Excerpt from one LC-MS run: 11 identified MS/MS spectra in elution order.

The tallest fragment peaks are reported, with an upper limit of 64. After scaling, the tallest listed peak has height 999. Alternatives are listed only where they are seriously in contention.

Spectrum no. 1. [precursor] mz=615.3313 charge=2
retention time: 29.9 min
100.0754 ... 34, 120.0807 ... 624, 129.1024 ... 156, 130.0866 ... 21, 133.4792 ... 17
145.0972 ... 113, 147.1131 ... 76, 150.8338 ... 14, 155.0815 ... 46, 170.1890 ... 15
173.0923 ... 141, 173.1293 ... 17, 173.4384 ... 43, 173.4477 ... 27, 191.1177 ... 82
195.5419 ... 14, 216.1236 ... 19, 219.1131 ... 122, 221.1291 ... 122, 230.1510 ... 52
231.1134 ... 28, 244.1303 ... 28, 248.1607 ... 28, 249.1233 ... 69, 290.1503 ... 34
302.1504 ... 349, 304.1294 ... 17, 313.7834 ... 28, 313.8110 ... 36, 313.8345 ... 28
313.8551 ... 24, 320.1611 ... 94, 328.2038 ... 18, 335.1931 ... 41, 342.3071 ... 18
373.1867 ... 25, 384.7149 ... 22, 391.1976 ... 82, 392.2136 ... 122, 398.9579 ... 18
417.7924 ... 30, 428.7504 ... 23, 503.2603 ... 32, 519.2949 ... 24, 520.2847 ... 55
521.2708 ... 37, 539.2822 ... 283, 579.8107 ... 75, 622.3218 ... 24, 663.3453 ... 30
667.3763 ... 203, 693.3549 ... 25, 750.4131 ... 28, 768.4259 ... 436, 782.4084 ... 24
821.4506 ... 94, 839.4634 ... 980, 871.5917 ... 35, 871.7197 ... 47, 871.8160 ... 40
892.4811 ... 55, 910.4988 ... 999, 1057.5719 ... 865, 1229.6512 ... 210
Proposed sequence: ATFAATKFGSTK [99%]
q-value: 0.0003
Organism: Homo sapiens
Peak identities: imm F = 120.0807; y1-H2O = 129.1024; y1-NH3 = 130.0866; a2 = 145.0972; y1 = 147.1131; b2-H2O = 155.0815; b2 = 173.0923; internal-FA-CO = 191.1177; internal-FA = 219.1131; internal-TF-CO = 221.1291; y2-H2O = 230.1510; internal-TF-H2O = 231.1134; internal-AAT = 244.1303; y2 = 248.1607; internal-TF = 249.1233; internal-FAA = 290.1503; b3-H2O = 302.1504; b3 = 320.1611; y3 = 335.1931; b4-H2O = 373.1867; y7 2+ = 384.7149; b4 = 391.1976; y4 = 392.2136; y10-H2O 2+ = 520.2847; y5-H2O = 521.2708; y5 = 539.2822; y11 2+ = 579.8107; y6 = 667.3763; y7-H2O = 750.4131; y7 = 768.4259; y8-H2O = 821.4506; y8 = 839.4634; y9-H2O = 892.4811; y9 = 910.4988; y10 = 1057.5719; precursor = 1229.6512

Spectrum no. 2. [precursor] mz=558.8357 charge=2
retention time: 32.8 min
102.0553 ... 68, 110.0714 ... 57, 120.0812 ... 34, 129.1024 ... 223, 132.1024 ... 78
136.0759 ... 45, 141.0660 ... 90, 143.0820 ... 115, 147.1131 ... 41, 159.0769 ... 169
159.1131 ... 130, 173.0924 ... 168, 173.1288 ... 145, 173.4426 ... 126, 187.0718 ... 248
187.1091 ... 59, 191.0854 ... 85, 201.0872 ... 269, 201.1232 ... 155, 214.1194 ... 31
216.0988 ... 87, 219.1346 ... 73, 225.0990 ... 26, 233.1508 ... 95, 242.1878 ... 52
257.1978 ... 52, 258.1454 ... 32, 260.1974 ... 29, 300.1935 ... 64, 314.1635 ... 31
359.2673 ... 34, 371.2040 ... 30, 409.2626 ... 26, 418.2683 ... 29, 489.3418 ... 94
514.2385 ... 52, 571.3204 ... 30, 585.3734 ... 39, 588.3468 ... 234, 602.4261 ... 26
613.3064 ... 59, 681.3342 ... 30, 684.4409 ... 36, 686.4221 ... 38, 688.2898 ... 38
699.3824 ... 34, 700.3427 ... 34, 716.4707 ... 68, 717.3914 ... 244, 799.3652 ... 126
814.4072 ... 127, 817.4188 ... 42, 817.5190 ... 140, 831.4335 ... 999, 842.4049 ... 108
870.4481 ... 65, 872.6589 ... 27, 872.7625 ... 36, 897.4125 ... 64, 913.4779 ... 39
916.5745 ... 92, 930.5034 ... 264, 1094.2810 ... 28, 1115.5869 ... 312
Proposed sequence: AEVTNIKKTL [99%]
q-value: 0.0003
Organism: Homo sapiens
Peak identities: imm E = 102.0553; y1 = 132.1024; a2 = 173.0924; b2 = 201.0872; y2 = 233.1508; y7 2+ = 409.2626; y4 = 489.3418; y5 = 602.4261; y6 = 716.4707; y7 = 817.5190
Apparently also in the isolation window: GEVNENRVSI [z=2] - b2 = 187.0718; y2 = 219.1346; y5 = 588.3468; y6 = 717.3914; y7 = 831.4335; y8 = 930.5034

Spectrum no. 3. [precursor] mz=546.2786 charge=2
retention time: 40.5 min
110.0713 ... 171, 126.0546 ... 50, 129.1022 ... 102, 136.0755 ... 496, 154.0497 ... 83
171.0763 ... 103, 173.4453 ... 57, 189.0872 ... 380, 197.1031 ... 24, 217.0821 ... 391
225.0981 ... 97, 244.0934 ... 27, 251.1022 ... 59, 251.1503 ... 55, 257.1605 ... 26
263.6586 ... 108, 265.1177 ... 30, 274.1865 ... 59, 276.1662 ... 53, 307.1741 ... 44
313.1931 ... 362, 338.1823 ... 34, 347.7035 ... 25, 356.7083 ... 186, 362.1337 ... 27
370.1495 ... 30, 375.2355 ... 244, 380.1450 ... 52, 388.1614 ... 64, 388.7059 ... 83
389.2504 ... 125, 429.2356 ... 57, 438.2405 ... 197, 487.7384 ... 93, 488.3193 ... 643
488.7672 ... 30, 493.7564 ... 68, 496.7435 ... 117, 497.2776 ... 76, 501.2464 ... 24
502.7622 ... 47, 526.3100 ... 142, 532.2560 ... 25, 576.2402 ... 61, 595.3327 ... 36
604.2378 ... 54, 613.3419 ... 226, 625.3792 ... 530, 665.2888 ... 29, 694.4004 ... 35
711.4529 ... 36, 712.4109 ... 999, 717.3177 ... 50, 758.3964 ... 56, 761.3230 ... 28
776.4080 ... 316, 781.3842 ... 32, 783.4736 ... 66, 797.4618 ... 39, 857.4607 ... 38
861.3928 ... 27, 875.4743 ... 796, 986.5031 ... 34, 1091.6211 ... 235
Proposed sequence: SEYSHLTRV [99%]
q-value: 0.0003
Organism: Homo sapiens
Peak identities: imm H = 110.0713; imm Y = 136.0755; a2 = 189.0872; internal-SH-CO = 197.1031; b2 = 217.0821; internal-SH = 225.0981; internal-YS = 251.1022; internal-HL = 251.1503; y2-NH3 = 257.1605; y2 = 274.1865; y5 2+ = 313.1931; internal-SHL = 338.1823; y6-H2O 2+ = 347.7035; y6 2+ = 356.7083; b3-H2O = 362.1337; internal-YSH-H2O = 370.1495; y3 = 375.2355; b3 = 380.1450; internal-YSH = 388.1614; y7-H2O 2+ = 429.2356; y7 2+ = 438.2405; b8 2+ = 487.7384; y4 = 488.3193; y8-H2O 2+ = 493.7564; internal-YSHL = 501.2464; y8 2+ = 502.7622; a5 = 576.2402; b5 = 604.2378; y5 = 625.3792; y6-H2O = 694.4004; y6 = 712.4109; b6 = 717.3177; y7-H2O = 857.4607; y7 = 875.4743; y8-H2O = 986.5031

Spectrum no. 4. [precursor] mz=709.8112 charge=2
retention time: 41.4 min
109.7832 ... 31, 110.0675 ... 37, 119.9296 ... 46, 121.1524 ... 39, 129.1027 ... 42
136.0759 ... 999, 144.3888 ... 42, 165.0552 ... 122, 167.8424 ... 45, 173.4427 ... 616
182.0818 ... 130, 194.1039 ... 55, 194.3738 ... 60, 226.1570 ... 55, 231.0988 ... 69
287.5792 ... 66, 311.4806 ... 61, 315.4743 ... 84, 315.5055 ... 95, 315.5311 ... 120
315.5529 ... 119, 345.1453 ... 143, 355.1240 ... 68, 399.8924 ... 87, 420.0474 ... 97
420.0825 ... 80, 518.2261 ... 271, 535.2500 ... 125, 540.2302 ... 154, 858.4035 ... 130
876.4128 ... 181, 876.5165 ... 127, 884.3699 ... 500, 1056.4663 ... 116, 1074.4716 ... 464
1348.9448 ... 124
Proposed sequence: KEYNPPESEYY [90%]
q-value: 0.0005
Organism: Homo sapiens
Peak identities: imm Y = 136.0759; y1 = 182.0818; y2 = 345.1453; b4-NH3 = 518.2261; b4 = 535.2500; internal-PPESE = 540.2302; b7 = 858.4035; y7 = 884.3699; b9-H2O = 1056.4663; b9 = 1074.4716

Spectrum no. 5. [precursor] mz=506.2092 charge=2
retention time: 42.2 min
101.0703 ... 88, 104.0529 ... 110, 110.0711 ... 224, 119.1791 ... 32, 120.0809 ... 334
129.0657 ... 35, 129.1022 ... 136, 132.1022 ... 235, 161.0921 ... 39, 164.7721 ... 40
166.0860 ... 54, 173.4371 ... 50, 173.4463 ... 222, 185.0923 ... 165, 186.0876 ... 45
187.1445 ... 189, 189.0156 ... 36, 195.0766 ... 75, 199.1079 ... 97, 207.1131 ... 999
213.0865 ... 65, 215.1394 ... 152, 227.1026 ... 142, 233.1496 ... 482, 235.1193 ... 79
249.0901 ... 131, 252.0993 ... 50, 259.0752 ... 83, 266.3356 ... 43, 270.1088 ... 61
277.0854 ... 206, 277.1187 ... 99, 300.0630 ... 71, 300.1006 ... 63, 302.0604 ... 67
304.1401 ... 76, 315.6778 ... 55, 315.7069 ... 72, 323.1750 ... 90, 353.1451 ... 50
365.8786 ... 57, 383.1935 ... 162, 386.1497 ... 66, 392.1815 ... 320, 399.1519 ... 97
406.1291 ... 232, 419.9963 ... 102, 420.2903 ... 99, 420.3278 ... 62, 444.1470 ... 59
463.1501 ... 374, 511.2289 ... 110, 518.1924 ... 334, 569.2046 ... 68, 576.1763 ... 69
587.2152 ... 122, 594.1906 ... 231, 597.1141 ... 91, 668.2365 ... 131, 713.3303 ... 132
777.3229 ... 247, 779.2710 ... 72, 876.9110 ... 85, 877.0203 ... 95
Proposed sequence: M[+15.9949]EEGMGQTI [99%]
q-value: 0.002
Organism: Homo sapiens
Peak identities: imm Q = 101.0703; imm M = 104.0529; y1 = 132.1022; b2-CH4SO = 213.0865; y2-H2O = 215.1394; y2 = 233.1496; a2 = 249.0901; b2-H2O = 259.0752; b2 = 277.0854; b4-CH4SO = 399.1519; b3 = 406.1291; b4 = 463.1501; b5-H2O = 576.1763; b6-CH4SO = 587.2152; b5 = 594.1906; b7 = 779.2710

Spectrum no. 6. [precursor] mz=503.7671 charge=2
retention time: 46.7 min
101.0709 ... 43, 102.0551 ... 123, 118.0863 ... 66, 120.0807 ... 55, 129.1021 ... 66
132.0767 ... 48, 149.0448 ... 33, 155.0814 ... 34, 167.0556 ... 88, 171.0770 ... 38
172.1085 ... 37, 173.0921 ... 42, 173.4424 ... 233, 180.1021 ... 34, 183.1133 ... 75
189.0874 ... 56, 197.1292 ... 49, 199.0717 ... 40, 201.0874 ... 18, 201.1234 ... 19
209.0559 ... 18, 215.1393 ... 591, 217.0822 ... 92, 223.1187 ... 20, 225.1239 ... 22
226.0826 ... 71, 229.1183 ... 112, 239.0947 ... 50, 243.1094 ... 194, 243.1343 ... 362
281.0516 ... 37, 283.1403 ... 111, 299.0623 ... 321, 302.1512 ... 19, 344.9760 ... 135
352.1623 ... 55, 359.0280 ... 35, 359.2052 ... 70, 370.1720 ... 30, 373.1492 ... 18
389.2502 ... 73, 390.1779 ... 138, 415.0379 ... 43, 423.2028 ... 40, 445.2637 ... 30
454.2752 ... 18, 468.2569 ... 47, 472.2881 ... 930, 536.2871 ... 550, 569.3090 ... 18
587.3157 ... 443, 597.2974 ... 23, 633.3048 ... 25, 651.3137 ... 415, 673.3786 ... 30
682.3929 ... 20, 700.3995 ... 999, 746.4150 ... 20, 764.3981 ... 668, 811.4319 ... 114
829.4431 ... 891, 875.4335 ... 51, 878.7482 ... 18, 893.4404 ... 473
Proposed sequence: IELDM[+15.9949]RTI [99%]
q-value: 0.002
Organism: Homo sapiens
Peak identities: imm E = 102.0551; a2 = 215.1393; b2-H2O = 225.1239; b2 = 243.1343; y3 = 389.2502; y4-CH4SO = 472.2881; y4 = 536.2871; y5-CH4SO = 587.3157; y5-H2O = 633.3048; y5 = 651.3137; y6-CH4SO = 700.3995; y6 = 764.3981; b7-CH4SO = 811.4319; y7-CH4SO = 829.4431; b7 = 875.4335; y7 = 893.4404

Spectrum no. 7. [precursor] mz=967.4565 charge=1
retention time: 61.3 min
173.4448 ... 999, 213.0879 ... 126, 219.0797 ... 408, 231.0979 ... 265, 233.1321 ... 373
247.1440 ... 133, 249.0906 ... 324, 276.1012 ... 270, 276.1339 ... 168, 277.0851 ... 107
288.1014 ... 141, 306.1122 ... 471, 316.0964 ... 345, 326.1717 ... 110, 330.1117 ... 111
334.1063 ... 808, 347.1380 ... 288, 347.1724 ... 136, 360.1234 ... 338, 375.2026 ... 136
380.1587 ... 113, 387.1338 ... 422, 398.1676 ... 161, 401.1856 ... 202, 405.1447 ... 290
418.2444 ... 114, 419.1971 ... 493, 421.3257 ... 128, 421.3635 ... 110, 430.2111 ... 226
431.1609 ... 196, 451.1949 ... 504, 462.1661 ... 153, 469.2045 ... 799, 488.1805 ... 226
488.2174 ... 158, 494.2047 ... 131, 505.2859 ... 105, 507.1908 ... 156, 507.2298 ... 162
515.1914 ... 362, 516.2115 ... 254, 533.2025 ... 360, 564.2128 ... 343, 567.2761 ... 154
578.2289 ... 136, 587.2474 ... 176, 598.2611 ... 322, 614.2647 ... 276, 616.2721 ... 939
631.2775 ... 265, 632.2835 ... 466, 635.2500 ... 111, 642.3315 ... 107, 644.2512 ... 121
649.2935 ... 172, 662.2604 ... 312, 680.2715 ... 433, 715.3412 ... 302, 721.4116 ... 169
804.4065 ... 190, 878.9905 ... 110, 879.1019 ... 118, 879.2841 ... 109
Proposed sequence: GEM[+15.9949]AGAFVAV [99%]
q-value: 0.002
Organism: Homo sapiens
Peak identities: a3 = 306.1122; b3 = 334.1063; b5-CH4SO = 398.1676; b4 = 405.1447; b5 = 462.1661; b6-CH4SO = 469.2045; b6-H2O = 515.1914; b6 = 533.2025; b7-CH4SO = 616.2721; b7-H2O = 662.2604; b7 = 680.2715; b8-CH4SO = 715.3412

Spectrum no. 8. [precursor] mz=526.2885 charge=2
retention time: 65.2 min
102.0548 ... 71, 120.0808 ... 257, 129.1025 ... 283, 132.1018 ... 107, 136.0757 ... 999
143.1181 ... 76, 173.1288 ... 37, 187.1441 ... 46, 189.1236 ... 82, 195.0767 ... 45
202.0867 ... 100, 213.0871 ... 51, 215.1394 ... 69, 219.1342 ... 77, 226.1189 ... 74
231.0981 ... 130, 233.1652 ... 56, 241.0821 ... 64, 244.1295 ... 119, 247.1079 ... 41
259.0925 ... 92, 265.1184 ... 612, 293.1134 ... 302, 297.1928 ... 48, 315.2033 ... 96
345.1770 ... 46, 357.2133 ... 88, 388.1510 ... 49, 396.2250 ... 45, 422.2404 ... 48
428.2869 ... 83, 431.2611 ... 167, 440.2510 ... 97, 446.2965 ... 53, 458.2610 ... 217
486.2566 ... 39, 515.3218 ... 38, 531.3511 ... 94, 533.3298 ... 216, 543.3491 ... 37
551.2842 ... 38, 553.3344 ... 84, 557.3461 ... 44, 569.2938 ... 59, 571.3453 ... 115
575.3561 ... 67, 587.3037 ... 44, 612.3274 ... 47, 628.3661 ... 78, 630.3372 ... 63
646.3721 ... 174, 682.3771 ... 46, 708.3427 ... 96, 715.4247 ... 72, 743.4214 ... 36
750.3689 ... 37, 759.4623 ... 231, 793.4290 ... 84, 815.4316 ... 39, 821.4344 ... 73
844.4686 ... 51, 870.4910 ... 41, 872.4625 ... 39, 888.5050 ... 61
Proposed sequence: YEIDKTLGI [99%]
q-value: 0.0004
Organism: Homo sapiens
Peak identities: imm E = 102.0548; y1 = 132.1018; imm Y = 136.0757; internal-TL-CO = 187.1441; y2 = 189.1236; internal-TL = 215.1394; internal-DK = 244.1295; a2 = 265.1184; b2 = 293.1134; internal-DKT = 345.1770; internal-IDK = 357.2133; internal-IDKT = 458.2610; internal-EIDK = 486.2566; y5 = 531.3511; y6-H2O = 628.3661; y6 = 646.3721; b6 = 750.3689; y7 = 759.4623; y8-H2O = 870.4910; y8 = 888.5050

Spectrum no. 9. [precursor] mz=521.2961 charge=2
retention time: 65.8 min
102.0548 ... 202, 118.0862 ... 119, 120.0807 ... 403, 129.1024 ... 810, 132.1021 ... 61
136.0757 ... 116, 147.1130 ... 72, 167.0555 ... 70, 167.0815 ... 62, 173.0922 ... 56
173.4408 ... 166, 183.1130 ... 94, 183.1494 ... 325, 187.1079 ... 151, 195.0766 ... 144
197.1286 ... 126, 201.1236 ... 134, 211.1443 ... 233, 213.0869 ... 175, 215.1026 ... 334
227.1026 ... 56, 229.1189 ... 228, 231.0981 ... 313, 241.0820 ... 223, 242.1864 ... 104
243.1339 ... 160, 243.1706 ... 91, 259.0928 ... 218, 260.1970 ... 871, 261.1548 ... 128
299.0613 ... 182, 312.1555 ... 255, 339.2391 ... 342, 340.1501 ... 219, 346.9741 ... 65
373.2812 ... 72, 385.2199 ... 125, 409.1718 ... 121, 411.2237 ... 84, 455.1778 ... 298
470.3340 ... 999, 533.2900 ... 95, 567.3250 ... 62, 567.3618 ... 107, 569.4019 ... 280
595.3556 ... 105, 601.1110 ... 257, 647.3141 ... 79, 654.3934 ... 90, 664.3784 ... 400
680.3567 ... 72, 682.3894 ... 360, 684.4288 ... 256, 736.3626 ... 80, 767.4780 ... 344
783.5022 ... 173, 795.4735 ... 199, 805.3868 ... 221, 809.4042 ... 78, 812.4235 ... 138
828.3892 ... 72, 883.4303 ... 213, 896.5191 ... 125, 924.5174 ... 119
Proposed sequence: EEVDVPIKL [99%]
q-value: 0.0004
Peak identities: a1 = 102.0548; y1 = 132.1021; a2 = 231.0981; b2-H2O = 241.0820; y2-H2O = 242.1864; y2-NH3 = 243.1706; b2 = 259.0928; y2 = 260.1970; internal-DVP = 312.1555; internal-PIK = 339.2391; b3-H2O = 340.1501; y3 = 373.2812; internal-VDVP = 411.2237; b4-H2O = 455.1778; y4 = 470.3340; y5 = 569.4019; y6 = 684.4288; y7 = 783.5022

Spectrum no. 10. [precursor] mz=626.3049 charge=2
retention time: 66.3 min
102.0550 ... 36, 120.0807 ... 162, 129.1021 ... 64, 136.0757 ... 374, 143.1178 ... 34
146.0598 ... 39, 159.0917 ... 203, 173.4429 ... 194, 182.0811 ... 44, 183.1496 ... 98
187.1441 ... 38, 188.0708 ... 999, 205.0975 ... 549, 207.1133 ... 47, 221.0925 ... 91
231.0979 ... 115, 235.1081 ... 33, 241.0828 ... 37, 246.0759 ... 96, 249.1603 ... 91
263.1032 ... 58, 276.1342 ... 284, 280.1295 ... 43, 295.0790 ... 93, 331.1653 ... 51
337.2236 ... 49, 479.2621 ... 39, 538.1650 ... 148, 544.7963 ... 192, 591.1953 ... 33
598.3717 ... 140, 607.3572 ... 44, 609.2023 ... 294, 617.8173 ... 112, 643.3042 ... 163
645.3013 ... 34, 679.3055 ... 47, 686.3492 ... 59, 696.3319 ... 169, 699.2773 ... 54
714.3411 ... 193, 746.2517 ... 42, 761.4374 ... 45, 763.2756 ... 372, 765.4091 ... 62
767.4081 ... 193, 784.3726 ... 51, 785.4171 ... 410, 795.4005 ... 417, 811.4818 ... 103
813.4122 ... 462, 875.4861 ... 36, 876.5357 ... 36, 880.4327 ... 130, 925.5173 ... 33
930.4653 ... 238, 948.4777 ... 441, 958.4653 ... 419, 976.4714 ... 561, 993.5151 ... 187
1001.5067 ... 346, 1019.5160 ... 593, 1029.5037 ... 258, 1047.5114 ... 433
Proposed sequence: EEIDRAVYAW [99%]
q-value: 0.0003
Organism: Homo sapiens
Peak identities: a1 = 102.0550; imm Y = 136.0757; imm W = 159.0917; y1 = 205.0975; internal-YA-CO = 207.1133; a2 = 231.0979; internal-YA = 235.1081; b2-H2O = 241.0828; y2 = 276.1342; b5 = 643.3042; a6 = 686.3492; b6-H2O = 696.3319; b6 = 714.3411; y6 = 765.4091; a7 = 785.4171; b7-H2O = 795.4005; b7 = 813.4122; y7 = 880.4327; a8 = 948.4777; b8-H2O = 958.4653; b8 = 976.4714; y8 = 993.5151; a9 = 1019.5160; b9-H2O = 1029.5037; b9 = 1047.5114

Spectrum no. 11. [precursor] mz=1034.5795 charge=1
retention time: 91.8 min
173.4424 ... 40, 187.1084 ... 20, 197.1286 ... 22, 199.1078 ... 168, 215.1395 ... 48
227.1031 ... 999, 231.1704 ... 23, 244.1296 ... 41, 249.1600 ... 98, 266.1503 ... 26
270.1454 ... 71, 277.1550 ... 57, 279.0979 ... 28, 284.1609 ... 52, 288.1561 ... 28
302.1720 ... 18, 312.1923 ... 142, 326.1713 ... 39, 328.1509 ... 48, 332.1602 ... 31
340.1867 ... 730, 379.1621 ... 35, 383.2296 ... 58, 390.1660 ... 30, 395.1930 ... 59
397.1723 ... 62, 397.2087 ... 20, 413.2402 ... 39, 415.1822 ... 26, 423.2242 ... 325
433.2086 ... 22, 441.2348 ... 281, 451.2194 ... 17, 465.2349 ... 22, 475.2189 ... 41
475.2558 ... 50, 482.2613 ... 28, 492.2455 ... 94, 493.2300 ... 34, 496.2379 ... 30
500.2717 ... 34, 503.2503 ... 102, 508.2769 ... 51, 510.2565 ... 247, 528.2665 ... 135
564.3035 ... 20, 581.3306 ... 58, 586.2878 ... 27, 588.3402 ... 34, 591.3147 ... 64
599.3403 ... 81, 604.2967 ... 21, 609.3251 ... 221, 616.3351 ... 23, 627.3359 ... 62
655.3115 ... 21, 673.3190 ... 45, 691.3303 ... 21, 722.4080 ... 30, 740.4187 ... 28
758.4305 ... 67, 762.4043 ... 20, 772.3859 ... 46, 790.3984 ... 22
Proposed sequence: YIPEITSVL [90%]
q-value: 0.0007
Organism: Homo sapiens
Peak identities: y2 = 231.1704; a2 = 249.1600; b2 = 277.1550; a4 = 475.2558; b4 = 503.2503; a5 = 588.3402; b5 = 616.3351; y7-H2O = 740.4187; y7 = 758.4305

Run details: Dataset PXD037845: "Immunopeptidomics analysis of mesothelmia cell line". The sample is from Homo sapiens. No protease was added before measurement. Acquisition instrument: Orbitrap Fusion.